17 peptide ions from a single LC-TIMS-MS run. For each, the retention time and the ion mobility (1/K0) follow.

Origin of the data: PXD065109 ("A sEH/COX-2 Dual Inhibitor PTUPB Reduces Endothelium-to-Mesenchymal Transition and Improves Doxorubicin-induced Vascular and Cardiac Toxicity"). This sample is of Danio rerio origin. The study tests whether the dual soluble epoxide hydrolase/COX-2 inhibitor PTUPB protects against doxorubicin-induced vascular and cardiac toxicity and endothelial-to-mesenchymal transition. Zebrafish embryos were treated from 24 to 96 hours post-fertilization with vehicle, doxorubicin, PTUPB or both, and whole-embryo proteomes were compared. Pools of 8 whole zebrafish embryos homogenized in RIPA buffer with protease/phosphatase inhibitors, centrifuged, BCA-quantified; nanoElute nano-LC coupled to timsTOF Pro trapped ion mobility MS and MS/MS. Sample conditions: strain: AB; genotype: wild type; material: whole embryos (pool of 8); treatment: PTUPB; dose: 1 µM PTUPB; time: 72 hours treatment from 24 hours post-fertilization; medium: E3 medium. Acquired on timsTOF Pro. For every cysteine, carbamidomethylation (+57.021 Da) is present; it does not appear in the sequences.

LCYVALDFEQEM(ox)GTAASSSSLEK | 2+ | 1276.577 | 61.1 min | 1.255
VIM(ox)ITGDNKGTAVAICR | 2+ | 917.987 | 63.7 min | 1.113
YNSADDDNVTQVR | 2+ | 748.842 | 23.5 min | 0.957
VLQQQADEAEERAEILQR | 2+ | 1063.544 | 62.1 min | 1.177
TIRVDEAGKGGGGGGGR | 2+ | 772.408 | 19.0 min | 0.987
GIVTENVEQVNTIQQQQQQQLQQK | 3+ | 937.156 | 49.9 min | 0.961
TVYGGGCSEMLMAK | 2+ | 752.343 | 54.5 min | 0.989
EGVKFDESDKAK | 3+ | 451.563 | 20.8 min | 0.738
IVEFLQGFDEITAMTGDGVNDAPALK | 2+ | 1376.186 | 67.7 min | 1.335
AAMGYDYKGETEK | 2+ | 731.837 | 23.5 min | 1.007
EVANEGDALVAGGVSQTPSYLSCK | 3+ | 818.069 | 53.7 min | 1.044
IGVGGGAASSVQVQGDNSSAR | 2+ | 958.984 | 41.5 min | 1.069
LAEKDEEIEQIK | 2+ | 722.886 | 26.6 min | 0.992
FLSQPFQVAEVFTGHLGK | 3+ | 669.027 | 68.4 min | 0.906
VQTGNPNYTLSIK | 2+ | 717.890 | 51.8 min | 0.979
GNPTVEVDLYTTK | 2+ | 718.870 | 53.1 min | 0.954
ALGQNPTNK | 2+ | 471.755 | 18.1 min | 0.786